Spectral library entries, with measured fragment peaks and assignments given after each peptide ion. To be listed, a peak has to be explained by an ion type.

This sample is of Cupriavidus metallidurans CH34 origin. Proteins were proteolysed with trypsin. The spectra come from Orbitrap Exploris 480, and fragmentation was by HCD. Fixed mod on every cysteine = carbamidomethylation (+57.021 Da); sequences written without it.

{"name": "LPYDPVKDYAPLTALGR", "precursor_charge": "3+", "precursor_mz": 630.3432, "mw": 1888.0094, "msms": [[158.093,9,"y1-NH3"],[175.119,38,"y1"],[183.149,79,"a2"],[211.144,35,"b2"],[215.113,6,"y2-NH3"],[232.140,18,"y2"],[242.148,6,"internal ALG"],[325.224,5,"internal PVK"],[345.224,9,"y3"],[355.223,10,"y7-H2O++"],[364.228,16,"y7++"],[376.150,30,"internal PYD"],[416.261,13,"y4"],[440.248,5,"internal DPVK"],[489.229,12,"b4"],[517.309,59,"y5"],[572.274,7,"internal PYDPV"],[602.838,5,"y11++"],[674.349,11,"internal PVKDYA"],[685.354,5,"b6"],[700.897,10,"y13++"],[727.446,100,"y7"],[798.489,16,"y8"],[888.463,5,"y16++"],[961.547,14,"y9"],[1076.570,19,"y10"],[1162.582,7,"b10"],[1204.679,8,"y11"]]}
Confidence: near certain

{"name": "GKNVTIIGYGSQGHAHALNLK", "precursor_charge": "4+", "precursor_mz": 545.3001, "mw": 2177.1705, "msms": [[169.098,10,"b2-NH3"],[186.123,45,"b2"],[191.118,52,"b4-H2O++"],[260.197,45,"y2"],[278.114,11,"internal GYG"],[283.140,9,"b3-NH3"],[299.170,10,"internal ALN"],[300.166,9,"b3"],[330.143,11,"internal GSQG"],[371.241,10,"a4"],[374.241,34,"y3"],[399.236,22,"b4"],[452.264,12,"y8++"],[480.772,9,"y9++"],[482.274,40,"b5-H2O"],[487.326,15,"y4"],[500.285,36,"b5"],[536.290,27,"y10-NH3++"],[558.360,24,"y5"],[585.372,11,"a6"],[588.319,27,"y11++"],[595.356,48,"b6-H2O"],[607.824,17,"y12-H2O++"],[608.324,23,"y12-NH3++"],[613.368,76,"b6"],[616.828,97,"y12++"],[695.421,26,"y6"],[717.870,14,"y14-H2O++"],[718.361,18,"y14-NH3++"],[726.871,100,"y14++"],[766.460,37,"y7"],[903.510,14,"y8"],[960.545,26,"y9"]]}
Confidence: near certain